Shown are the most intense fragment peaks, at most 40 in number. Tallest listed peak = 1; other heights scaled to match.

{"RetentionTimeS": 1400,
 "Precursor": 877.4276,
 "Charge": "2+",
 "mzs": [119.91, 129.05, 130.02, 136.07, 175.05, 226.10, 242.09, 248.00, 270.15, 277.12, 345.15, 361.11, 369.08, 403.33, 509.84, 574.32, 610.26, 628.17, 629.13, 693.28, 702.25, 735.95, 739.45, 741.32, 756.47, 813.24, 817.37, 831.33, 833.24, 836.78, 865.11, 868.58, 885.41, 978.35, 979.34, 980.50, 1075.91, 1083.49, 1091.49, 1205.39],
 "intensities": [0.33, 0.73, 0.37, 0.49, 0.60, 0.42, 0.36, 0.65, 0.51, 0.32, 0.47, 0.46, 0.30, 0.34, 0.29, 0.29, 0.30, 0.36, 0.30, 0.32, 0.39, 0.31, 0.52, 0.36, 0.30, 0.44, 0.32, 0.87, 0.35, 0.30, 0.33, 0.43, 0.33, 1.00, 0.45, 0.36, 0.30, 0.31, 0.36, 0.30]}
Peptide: SC[Carbamidomethyl]LSTNLFEQQTAVR
Confidence: 99%
Alternatives: none in contention
Modifications: carbamidomethylation on C2
Formula: C73H120N22O26S
Precursor mass error: -3.3 ppm
Protein match: Integrator complex subunit 5 (omd, Q9VFS6)
Residues: 390-404
Observed mass: 1752.841 Da
Fragment ions:
175.05 → y1+
345.15 → y3+
574.32 → y5+
702.25 → y6+
831.33 → y7+
978.35 → y8+
1091.49 → y9+
1205.39 → y10+
248.00 → b2+
361.11 → b3+
868.58 → p-H2O++
119.91 → F immonium
979.34 → y8+ isotope

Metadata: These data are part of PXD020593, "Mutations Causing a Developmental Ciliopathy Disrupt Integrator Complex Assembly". Organisms in this study: Drosophila melanogaster and Homo sapiens. Sample conditions: strain: S2. The proteins were cleaved with trypsin. Instrument = Orbitrap Fusion. Low-resolution MS/MS; allow 0.5 m/z on fragment masses.